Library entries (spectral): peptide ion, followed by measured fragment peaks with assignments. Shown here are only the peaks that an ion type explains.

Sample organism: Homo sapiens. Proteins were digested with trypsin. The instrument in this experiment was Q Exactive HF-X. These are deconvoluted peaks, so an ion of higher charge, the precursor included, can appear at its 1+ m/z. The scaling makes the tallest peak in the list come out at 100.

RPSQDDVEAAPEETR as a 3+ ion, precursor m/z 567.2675
	102.055 : 22 <imm. E>
	175.119 : 20 <y1>
	276.168 : 26 <y2>
	316.157 : 25 <y5++>
	405.211 : 13 <y3>
	534.253 : 10 <y4>
	584.281 : 16 <b5>
	631.305 : 84 <y5>
	699.308 : 100 <b6>
	773.381 : 15 <y7>
	798.375 : 25 <b7>
	927.417 : 11 <b8>
Reliability: 0.99